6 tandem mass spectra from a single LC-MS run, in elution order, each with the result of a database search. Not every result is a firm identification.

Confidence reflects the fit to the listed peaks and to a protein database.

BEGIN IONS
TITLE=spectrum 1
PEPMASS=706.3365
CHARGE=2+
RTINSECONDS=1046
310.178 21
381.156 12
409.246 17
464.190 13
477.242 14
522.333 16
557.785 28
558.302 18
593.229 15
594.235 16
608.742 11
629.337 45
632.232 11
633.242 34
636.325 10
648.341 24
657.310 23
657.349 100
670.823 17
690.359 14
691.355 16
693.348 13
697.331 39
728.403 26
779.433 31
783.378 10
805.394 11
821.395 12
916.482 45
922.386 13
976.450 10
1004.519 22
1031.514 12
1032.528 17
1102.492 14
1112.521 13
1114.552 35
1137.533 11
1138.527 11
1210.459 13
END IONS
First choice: AKT(ph)DHGAEIVYK
Assignment confidence: very high, 99%
Bond coverage: 7 of 11 | Protein's organism: Homo sapiens
Peak identities: 310.178 y_2, 381.156 b_3, 409.246 y_3, 522.333 y_4, 557.785 y_10-H3PO4²⁺, 633.242 b_5, 657.349 parent-H3PO4²⁺, 670.823 y_11²⁺, 697.331 parent-H2O²⁺, 779.433 y_7, 916.482 y_8, 1004.519 b_10-H3PO4, 1031.514 y_9, 1102.492 b_10, 1114.552 y_10-H3PO4

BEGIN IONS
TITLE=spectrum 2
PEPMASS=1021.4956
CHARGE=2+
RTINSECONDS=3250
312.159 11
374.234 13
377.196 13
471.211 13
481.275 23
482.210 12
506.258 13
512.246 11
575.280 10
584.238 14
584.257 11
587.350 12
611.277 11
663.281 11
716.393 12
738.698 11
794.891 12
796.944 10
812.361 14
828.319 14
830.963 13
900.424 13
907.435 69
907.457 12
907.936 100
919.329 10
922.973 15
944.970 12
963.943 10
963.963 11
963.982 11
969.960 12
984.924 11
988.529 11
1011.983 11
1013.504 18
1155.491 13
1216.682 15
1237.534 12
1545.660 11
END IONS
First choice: NLPENENNETGLENVINK isolated at M+1
Assignment confidence: low, 55%
Alternative assignments: another sequence or form (low, 45%)
Peak identities: 374.234 y_3, 587.350 y_5, 716.393 y_6, 907.435 y_16²⁺, 907.936 y_16²⁺ 13C, 963.982 y_17²⁺, 1011.983 parent-H2O²⁺, 1155.491 b_10

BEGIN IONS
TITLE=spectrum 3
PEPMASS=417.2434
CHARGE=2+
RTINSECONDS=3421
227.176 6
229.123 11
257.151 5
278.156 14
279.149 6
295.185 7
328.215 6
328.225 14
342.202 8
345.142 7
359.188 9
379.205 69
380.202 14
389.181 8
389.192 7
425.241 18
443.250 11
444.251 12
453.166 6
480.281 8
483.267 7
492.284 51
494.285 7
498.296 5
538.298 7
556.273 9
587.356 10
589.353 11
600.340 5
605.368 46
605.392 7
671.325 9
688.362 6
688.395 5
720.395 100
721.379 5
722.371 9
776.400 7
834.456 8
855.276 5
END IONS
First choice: DLLTLMK
Assignment confidence: very low, 25%
Alternative assignments: LLDT(-h2o)VYK (very low, 20%); another sequence or form (low, 55%)
Different peptides fit this precursor.
Peak identities for the leading candidate: 278.156 y_2, 328.225 int(LLT), 342.202 b_3, 425.241 b_4-H2O, 443.250 b_4, 492.284 y_4, 587.356 y_5-H2O, 605.368 y_5

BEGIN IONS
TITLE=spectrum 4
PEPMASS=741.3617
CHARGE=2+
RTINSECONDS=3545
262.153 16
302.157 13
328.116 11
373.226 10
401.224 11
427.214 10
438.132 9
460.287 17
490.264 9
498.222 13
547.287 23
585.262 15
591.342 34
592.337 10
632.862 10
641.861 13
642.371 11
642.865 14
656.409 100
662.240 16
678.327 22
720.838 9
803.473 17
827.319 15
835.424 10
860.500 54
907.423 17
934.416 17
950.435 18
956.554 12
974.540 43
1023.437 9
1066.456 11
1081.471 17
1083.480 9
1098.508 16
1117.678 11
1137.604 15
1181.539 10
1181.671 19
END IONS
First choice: MGLVMDRMGSVER isolated at M+1
Assignment confidence: high, 85%
Alternative assignments: another sequence or form (very low, 15%)
Bond coverage: 5 of 12 | Protein's organism: Homo sapiens
Peak identities: 302.157 b_3, 373.226 a_4, 401.224 b_4, 490.264 y_4, 547.287 y_5, 678.327 y_6

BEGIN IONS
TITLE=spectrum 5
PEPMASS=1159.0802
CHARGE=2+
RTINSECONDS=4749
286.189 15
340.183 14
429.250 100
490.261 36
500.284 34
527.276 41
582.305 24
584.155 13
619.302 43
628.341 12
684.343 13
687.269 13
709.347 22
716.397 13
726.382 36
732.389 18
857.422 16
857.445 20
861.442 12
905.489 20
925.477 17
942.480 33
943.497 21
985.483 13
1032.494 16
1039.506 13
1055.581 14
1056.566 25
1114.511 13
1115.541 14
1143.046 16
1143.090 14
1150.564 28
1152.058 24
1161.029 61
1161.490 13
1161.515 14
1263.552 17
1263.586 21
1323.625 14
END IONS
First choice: DALNLAQMQEQTLQLEQQSK isolated at M+1
Assignment confidence: low, 50%
Alternative assignments: DALNLAQMQEQTLQ(deam)LEQQSK (very low, 30%); another sequence or form (very low, 20%)
Peak identities for the leading candidate: 490.261 y_4, 527.276 b_5, 619.302 y_5, 709.347 b_7-NH3, 726.382 b_7, 732.389 y_6, 857.422 b_8, 985.483 b_9, 1056.566 y_9-H2O, 1114.511 b_10

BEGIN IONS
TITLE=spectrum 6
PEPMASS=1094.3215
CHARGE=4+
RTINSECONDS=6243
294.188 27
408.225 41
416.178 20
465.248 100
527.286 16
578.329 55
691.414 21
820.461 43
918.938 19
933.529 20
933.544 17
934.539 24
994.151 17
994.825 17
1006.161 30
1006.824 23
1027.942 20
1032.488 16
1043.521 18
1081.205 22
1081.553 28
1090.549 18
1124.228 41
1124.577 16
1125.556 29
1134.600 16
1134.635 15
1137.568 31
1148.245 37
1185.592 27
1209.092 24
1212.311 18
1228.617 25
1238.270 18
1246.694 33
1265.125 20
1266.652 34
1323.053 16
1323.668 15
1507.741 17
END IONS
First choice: KDVLQEM(ox)EMLNAFSTTIHVPNIATGEQLLEALELLGNFK isolated at M+1
Assignment confidence: very low, 25%
Alternative assignments: KDVLQEM(ox)EMLN(deam)AFSTTIHVPNIATGEQLLEALELLGNFK (very low, 10%); KDVLQEMEM(ox)LNAFSTTIHVPN(deam)IATGEQLLEALELLGNFK (very low, 5%); KDVLQEM(ox)EMLNAFSTTIHVPN(deam)IATGEQLLEALELLGNFK (very low, 5%); another sequence or form (low, 55%)
Peak identities for the leading candidate: 408.225 y_3, 416.178 int(TGEQ), 465.248 y_4, 578.329 y_5, 691.414 y_6, 820.461 y_7, 918.938 b_16-H2O²⁺, 933.544 y_8, 934.539 y_8 13C, 1246.694 y_11, 1507.741 b_27²⁺

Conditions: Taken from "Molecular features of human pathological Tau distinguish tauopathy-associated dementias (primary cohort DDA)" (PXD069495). Sample species: Homo sapiens. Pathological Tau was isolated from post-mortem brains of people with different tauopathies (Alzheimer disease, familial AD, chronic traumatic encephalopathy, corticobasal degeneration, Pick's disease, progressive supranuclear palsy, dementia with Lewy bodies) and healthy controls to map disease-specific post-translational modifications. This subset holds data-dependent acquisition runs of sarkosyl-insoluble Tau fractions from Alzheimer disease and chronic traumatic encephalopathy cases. Conditions of this sample: material: cerebral cortex; clinical group: Alzheimer disease; extract: sarkosyl-insoluble fraction. For digestion, trypsin was used. These spectra were measured on timsTOF Pro.